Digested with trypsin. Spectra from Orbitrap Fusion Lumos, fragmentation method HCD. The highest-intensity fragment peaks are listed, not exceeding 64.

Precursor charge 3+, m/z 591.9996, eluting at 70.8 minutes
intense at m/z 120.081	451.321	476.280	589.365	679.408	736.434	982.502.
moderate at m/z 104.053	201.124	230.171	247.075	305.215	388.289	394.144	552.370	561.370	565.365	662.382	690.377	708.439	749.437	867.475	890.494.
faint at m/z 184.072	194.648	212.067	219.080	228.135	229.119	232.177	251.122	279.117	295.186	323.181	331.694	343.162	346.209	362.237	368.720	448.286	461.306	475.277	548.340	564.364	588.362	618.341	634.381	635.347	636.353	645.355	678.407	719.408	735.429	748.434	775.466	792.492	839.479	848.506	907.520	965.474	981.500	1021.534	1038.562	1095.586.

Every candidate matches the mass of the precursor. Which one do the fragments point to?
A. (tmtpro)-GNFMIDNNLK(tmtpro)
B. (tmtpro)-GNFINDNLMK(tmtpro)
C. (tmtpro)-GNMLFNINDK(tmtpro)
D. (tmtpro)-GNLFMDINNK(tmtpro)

The answer is D. Matched b and y ions by option: 7 for A, 5 for B, 6 for C and 13 for D.

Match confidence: 99%
Fragment ions:
104.053 → imm. M
120.081 → imm. F
201.124 → DI-CO internal
219.080 → MD-CO internal
228.135 → NL internal
229.119 → DI internal
247.075 → MD internal
251.122 → FM-CO internal
279.117 → FM internal
305.215 → cleaved tag
331.694 → y3-NH3^2
343.162 → DIN internal
362.237 → b1
394.144 → FMD internal
448.286 → a2
451.321 → y1
476.280 → b2
548.340 → y2-NH3
561.370 → a3
565.365 → y2
589.365 → b3
662.382 → y3-NH3
679.408 → y3
708.439 → a4
719.408 → b4-NH3
736.434 → b4
775.466 → y4-NH3
792.492 → y4
839.479 → a5
867.475 → b5
890.494 → y5-NH3
907.520 → y5
965.474 → b6-NH3
982.502 → b6
1021.534 → y6-NH3
1038.562 → y6
1095.586 → b7